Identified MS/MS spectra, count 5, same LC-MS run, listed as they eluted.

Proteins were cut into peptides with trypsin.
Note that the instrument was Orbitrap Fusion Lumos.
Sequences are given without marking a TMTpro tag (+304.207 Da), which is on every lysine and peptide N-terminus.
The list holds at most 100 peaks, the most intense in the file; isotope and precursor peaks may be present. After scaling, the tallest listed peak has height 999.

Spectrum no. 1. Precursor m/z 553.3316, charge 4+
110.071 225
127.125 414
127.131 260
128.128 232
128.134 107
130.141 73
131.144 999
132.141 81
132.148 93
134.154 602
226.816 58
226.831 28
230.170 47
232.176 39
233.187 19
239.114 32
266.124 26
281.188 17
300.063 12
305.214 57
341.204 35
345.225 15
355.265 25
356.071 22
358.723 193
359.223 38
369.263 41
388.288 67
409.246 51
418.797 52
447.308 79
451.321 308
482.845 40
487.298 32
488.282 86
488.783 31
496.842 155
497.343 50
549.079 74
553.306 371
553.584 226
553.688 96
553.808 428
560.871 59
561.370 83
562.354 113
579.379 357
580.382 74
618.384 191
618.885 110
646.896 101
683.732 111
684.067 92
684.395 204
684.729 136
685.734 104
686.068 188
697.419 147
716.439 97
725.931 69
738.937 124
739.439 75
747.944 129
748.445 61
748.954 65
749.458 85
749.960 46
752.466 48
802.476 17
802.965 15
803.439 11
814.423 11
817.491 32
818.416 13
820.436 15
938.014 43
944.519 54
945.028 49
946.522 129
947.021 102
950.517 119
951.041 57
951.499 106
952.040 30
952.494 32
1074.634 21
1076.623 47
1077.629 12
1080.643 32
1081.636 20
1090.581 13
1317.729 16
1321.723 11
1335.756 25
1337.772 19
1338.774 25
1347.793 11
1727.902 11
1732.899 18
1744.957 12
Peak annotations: y1 +K (451.321); y2 +Q (579.379); y3 +H (716.439); y3++ (358.723); y4 +T (817.491); y4++ (409.246); y6++ +GT (488.282); y7 +N[Deamidated] (1090.581); b1++ +K (369.263); b2++ +V (418.797); b3++ +G (447.308); b4++ +V (496.842); b5++ +Q (560.871); b6++ +N[Deamidated] (618.384); b7++ +G (646.896); b8++ +T (697.419); b9++ +T (747.944); y2-H2O (561.370); y2-NH3 (562.354); b9-H2O++ (738.937); precursor-NH3++++ (549.079); internal-TH (239.114); internal-HQ (266.124); H immonium (110.071); intact tag (305.214); tag reporter (127.125); tag reporter (127.131); tag reporter (128.128); tag reporter (128.134); tag reporter (130.141); tag reporter (131.144); tag reporter (132.141); tag reporter (132.148); tag reporter (134.154); y3++ iso1 (359.223); y6++ iso1 (488.783); b4++ iso1 (497.343); y2 iso1 (580.382); b6++ iso1 (618.885); b9-H2O++ iso1 (739.439); b9++ iso1 (748.445)
ID: KVGVQN[Deamidated]GTTHQK
Confidence: very high
Other contenders: nothing close

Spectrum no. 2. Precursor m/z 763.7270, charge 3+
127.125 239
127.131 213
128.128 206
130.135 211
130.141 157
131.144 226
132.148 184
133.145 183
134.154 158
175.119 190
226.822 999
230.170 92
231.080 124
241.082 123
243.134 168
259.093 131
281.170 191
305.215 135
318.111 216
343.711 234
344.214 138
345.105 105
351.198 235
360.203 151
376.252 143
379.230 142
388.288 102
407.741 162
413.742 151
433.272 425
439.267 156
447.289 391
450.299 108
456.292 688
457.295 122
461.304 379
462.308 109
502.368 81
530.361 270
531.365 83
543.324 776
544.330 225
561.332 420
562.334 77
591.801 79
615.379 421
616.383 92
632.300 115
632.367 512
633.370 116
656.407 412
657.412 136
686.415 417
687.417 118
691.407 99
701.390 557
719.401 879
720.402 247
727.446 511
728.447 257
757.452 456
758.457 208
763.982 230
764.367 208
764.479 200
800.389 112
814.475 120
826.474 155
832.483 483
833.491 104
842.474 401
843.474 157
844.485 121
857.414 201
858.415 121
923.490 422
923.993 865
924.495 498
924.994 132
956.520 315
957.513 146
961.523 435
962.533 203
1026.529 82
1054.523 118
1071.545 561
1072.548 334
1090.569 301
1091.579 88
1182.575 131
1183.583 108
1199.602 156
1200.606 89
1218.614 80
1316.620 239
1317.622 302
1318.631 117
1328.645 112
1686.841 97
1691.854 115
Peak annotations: y1 +R (175.119); y4 +PAI (456.292); y5 +S (543.324); y6 +L (656.407); y7 +A (727.446); y8 +D (842.474); y9 +N (956.520); y10 +N[Deamidated] (1071.545); y11 +Q (1199.602); y12 +E (1328.645); b1 +Q (433.272); b2 +Q (561.332); b3 +A (632.367); b4 +S (719.401); b5 +L (832.483); b6 +E (961.523); b7 +E (1090.569); y4-NH3 (439.267); y10-NH3 (1054.523); y11-NH3 (1182.575); b4-H2O (701.390); b5-H2O (814.475); b9-NH3 (1316.620); a4 (691.407); internal-EE-H2O (241.082); internal-LE (243.134); internal-EE (259.093); internal-N[Deamidated]ND (345.105); intact tag (305.215); tag reporter (127.125); tag reporter (127.131); tag reporter (128.128); tag reporter (130.135); tag reporter (130.141); tag reporter (131.144); tag reporter (132.148); tag reporter (133.145); tag reporter (134.154); y4 iso1 (457.295); y5 iso1 (544.330); b2 iso1 (562.334); b3 iso1 (633.370); y6 iso1 (657.412); b4 iso1 (720.402); y7 iso1 (728.447); b5 iso1 (833.491); y8 iso1 (843.474); y8 iso2 (844.485); b6 iso1 (962.533); y10 iso1 (1072.548); b7 iso1 (1091.579); y11-NH3 iso1 (1183.583); y11 iso1 (1200.606); b9-NH3 iso1 (1317.622); b9-NH3 iso2 (1318.631)
ID: QQASLEEQN[Deamidated]NDALSPAIR
Confidence: high
Other contenders: QQASLEEQNN[Deamidated]DALSPAIR (very low)
The site of the modification is ambiguous.

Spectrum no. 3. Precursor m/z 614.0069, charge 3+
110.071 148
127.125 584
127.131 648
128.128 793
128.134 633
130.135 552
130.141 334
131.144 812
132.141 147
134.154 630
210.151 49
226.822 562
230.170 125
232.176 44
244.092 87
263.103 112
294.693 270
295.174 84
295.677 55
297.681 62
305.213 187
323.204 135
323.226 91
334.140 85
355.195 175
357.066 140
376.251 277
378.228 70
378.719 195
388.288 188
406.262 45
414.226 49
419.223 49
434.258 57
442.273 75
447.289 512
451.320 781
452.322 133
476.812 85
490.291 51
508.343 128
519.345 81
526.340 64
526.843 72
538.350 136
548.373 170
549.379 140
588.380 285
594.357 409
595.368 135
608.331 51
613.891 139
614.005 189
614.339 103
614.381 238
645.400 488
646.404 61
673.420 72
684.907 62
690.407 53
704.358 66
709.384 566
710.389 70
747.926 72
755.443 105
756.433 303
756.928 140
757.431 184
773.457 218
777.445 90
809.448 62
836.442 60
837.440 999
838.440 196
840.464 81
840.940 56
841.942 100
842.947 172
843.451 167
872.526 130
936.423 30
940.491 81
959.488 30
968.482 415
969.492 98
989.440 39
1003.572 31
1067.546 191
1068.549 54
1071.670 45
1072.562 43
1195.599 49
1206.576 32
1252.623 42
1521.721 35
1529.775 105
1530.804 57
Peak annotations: y1 +K (451.320); y2 +H (588.380); y2++ (294.693); y3 +G (645.400); y3++ (323.204); y4 +Q (773.457); y5 +V (872.526); y6 +M (1003.572); b1 +A (376.251); b2 +A (447.289); b3 +F (594.357); b4 +N[Deamidated] (709.384); b5 +Q (837.440); b6 +M (968.482); b7 +V (1067.546); b8 +Q (1195.599); b9 +G (1252.623); y4-H2O (755.443); y4-NH3 (756.433); y4-NH3++ (378.719); a5 (809.448); a6 (940.491); precursor-NH3+++ (608.331); precursor+++ (614.005); internal-N[Deamidated]Q (244.092); internal-FN[Deamidated] (263.103); internal-AFN[Deamidated] (334.140); H immonium (110.071); intact tag (305.213); tag reporter (127.125); tag reporter (127.131); tag reporter (128.128); tag reporter (128.134); tag reporter (130.135); tag reporter (130.141); tag reporter (131.144); tag reporter (132.141); tag reporter (134.154); y1 iso1 (452.322); precursor+++ iso1 (614.339); y3 iso1 (646.404); b4 iso1 (710.389); y4-NH3 iso1 (757.431); b5 iso1 (838.440); b6 iso1 (969.492); b7 iso1 (1068.549)
ID: AAFN[Deamidated]QMVQGHK
Confidence: very high
Other contenders: nothing close

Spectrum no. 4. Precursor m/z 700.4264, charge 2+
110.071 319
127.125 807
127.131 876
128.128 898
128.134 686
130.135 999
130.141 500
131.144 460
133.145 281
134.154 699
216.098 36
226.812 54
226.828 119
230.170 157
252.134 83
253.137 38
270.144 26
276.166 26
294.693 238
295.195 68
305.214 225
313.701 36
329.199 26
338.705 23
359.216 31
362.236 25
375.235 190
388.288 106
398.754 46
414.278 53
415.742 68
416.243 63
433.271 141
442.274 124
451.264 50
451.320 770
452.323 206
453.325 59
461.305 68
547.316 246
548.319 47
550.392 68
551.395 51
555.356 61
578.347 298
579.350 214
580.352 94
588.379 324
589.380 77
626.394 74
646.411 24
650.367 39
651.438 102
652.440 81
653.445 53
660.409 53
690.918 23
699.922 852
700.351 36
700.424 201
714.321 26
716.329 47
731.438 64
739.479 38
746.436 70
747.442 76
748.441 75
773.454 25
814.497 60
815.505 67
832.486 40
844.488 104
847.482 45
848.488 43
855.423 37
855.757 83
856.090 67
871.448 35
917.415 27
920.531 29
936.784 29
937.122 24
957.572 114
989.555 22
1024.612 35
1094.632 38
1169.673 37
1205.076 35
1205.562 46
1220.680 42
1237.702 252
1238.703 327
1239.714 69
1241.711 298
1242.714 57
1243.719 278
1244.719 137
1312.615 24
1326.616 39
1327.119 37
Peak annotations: y3 +SLR (375.235); y7 (773.454); y8 +A (844.488); y9 +L (957.572); b1 +H (442.274); b2 +L (555.356); b3 +A (626.394); b4 +I (739.479); b5++ +G (398.754); b7 +ID (1024.612); b8-H2O++ (547.316); a1 (414.278); precursor-H2O++ (690.918); precursor++ (699.922); H immonium (110.071); intact tag (305.214); tag reporter (127.125); tag reporter (127.131); tag reporter (128.128); tag reporter (128.134); tag reporter (130.135); tag reporter (130.141); tag reporter (131.144); tag reporter (133.145); tag reporter (134.154); precursor++ iso1 (700.424)
ID: HLAIGIDSLR with an M+1 precursor
Confidence: very high
Other contenders: nothing close

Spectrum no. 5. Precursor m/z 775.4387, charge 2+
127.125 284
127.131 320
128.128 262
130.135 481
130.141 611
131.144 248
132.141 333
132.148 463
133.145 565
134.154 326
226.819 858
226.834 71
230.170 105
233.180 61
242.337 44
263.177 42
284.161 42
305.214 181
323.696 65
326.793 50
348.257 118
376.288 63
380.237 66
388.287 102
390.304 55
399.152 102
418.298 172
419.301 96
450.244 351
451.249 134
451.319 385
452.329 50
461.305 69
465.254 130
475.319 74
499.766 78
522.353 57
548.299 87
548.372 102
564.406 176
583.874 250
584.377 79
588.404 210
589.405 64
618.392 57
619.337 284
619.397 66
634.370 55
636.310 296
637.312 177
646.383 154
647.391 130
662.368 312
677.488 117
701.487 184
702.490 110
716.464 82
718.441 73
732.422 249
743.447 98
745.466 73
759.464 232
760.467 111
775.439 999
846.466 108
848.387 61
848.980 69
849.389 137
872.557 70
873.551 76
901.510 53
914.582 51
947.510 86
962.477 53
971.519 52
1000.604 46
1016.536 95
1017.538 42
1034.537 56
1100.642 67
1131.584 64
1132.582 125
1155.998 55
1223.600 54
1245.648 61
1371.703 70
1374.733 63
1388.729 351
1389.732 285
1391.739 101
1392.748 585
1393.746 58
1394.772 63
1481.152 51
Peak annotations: y3 +FQR (450.244); y5 +AD (636.310); y7 +PD (848.387); y10 +GLL (1131.584); b1 +L (418.298); b2 +G (475.319); b3 +L (588.404); b4 +L (701.487); a1 (390.304); intact tag (305.214); tag reporter (127.125); tag reporter (127.131); tag reporter (128.128); tag reporter (130.135); tag reporter (130.141); tag reporter (131.144); tag reporter (132.141); tag reporter (132.148); tag reporter (133.145); tag reporter (134.154); b1 iso1 (419.301); y3 iso1 (451.249); b3 iso1 (589.405); y5 iso1 (637.312); b4 iso1 (702.490); y7 iso1 (849.389); y10 iso1 (1132.582)
ID: LGLLPDADFQR with an M+1 precursor
Confidence: very high
Other contenders: nothing close